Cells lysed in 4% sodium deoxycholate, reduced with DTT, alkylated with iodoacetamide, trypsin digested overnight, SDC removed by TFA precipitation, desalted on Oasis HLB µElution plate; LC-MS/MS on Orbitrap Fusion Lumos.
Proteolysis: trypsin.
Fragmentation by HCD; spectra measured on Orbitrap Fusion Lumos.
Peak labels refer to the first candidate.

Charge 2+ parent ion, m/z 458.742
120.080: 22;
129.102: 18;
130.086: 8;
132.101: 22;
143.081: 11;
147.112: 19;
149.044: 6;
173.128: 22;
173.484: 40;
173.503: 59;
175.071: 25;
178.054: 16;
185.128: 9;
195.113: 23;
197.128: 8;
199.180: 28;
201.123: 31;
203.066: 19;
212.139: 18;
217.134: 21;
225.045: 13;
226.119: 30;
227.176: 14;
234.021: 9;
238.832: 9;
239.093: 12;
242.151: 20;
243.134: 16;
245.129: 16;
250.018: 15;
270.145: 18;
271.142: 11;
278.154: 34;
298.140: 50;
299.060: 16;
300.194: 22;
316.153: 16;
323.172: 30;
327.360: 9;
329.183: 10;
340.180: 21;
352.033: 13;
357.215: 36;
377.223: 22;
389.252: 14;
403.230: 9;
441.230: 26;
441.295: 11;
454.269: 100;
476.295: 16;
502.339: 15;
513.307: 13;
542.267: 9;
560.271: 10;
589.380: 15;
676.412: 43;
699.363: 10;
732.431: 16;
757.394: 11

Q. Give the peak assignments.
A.
* 454.27 = y4
* 298.14 = b3-H2O
* 357.22 = y3
* 323.17 = internal PPQ
* 175.07 = a2
* 120.08 = imm(F)
* 132.10 = y1
* 340.18 = y3-NH3
* 242.15 = y2-H2O
* 203.07 = b2
* 243.13 = y2-NH3
* 316.15 = b3
* 560.27 = b5
* 542.27 = b5-H2O

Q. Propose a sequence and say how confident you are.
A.
#1 DSIFPPQI (highly likely, 95%)
Likely co-fragmented peptide: ILAASGALSLVVMK (3+, m/z 458.28): y1 147.11, b2 227.18, y2 278.15, y3 377.22, b6 513.31, y5 589.38, y6 676.41